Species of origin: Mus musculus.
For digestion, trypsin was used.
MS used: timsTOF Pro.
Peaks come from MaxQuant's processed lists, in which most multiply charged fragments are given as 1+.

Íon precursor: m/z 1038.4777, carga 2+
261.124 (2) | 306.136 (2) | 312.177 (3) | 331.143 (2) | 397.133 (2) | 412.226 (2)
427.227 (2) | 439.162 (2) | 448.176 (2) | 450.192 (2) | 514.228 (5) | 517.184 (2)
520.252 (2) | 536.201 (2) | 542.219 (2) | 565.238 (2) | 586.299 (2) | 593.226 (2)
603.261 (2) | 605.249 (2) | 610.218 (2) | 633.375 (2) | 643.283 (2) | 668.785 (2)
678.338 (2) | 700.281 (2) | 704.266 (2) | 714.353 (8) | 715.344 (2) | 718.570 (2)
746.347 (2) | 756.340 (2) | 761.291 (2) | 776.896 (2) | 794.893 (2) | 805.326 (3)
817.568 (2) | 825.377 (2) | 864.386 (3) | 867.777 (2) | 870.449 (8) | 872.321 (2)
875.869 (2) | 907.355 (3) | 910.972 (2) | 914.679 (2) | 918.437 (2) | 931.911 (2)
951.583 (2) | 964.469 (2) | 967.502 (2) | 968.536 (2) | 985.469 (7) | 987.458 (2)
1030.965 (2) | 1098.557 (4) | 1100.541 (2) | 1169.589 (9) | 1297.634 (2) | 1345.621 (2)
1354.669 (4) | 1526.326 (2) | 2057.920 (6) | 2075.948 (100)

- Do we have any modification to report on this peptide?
  Negative.

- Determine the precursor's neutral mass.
  The calculation (m/z − 1.00728) × 2 returns 2074.941 Da.

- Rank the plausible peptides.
  GWFDSEGQALDGVSISDHR
Match confidence: 99%

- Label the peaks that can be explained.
  precursor (2075.95), y_11 (1169.59), y_8 (870.45), y_6 (714.35), y_9 (985.47), y_4 (514.23), y_13 (1354.67), y_10 (1098.56), b_8 (907.36), y_2 (312.18), b_7-H2O (761.29), y_12 (1297.63), b_6-H2O (704.27), b_5 (593.23), a_5 (565.24)

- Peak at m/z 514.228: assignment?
  Ion y_4 is the peak at m/z 514.228: the last 4 residues (SDHR), charge 1+.